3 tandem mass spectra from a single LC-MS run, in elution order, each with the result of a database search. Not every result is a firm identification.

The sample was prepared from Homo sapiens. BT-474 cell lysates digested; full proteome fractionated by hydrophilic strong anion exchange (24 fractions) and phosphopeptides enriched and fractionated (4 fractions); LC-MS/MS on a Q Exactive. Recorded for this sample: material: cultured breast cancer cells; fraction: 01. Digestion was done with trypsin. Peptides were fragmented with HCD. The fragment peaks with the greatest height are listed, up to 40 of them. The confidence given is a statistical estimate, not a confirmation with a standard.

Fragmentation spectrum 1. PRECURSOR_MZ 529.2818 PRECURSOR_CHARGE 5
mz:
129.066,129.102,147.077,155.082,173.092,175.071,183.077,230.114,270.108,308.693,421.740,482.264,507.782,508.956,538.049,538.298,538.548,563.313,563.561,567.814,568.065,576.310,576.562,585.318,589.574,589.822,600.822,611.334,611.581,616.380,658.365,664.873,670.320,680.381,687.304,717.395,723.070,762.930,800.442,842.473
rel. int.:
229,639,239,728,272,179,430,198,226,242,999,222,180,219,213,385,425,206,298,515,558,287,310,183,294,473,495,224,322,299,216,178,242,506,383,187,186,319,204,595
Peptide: EASSTQDTGKLPVKWTAPEALREK
Confidence in the match: 90%
Modified residues: none; Precursor mass error: +0.6 ppm; Species: Homo sapiens
Assignments:
y(1)-H2O: 129.10
a(2): 173.09
b(2)-H2O: 183.08
b(3)-H2O: 270.11
y(5)(2+): 308.69
y(7)(2+): 421.74
y(9)(2+): 507.78
y(13)(3+): 508.96
y(10)(2+): 600.82
y(5): 616.38
y(11)(2+): 664.87
y(18)(3+): 680.38
y(19)(3+): 723.07
y(13)(2+): 762.93
y(7): 842.47

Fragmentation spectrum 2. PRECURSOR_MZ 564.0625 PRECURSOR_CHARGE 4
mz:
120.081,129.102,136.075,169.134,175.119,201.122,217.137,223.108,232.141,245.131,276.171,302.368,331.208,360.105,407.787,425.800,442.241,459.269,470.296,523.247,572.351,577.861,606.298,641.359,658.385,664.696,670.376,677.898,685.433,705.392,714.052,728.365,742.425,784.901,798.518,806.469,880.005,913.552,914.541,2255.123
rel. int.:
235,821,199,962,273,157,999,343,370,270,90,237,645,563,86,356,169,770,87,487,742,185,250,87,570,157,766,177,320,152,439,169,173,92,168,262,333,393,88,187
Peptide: IMSYFKEAELKDLLLQVGR
Confidence in the match: 99%
Modified residues: none; Precursor mass error: -1.3 ppm; Species: Homo sapiens
Assignments:
imm F: 120.08
imm Y: 136.08
y(1): 175.12
a(2): 217.14
y(2): 232.14
b(2): 245.13
int. FK: 276.17
y(3): 331.21
y(4)-NH3: 442.24
y(4): 459.27
int. LKDL: 470.30
y(5): 572.35
y(10)(2+): 577.86
y(16)(3+): 641.36
y(17)(3+): 670.38
y(12)(2+): 677.90
y(6): 685.43
y(18)(3+): 714.05
b(12)(2+): 728.37
y(13)(2+): 742.43
b(13)(2+): 784.90
y(7): 798.52
y(14)(2+): 806.47
y(15)(2+): 880.01
y(8): 913.55

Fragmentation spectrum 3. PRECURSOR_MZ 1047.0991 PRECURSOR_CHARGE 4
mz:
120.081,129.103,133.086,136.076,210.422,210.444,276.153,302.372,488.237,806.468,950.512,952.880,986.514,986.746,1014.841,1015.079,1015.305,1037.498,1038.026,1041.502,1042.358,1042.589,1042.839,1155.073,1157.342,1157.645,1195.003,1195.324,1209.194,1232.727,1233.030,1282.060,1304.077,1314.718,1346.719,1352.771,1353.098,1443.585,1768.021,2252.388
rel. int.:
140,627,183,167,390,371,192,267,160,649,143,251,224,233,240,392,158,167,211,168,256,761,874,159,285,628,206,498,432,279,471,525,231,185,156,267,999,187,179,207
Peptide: KNVFIIGATNRPDIIDPAILRPGRLDQLIYIPLPDEK isolated at M+1
Confidence in the match: 55%
Not ruled out: none of these, 45%
Assignments:
imm F: 120.08
y(1)-H2O: 129.10
imm Y: 136.08
y(2): 276.15
y(4): 488.24
y(21)(3+): 806.47
b(26)(3+): 952.88
prec-H2O(4+): 1042.36
prec-NH3(4+): 1042.59
prec-NH3(4+) 13C: 1042.84
y(32)(3+): 1195.00
y(21)(2+): 1209.19
b(33)(3+): 1233.03
y(23)-NH3(2+): 1314.72
y(36)(3+): 1352.77
y(36)(3+) 13C: 1353.10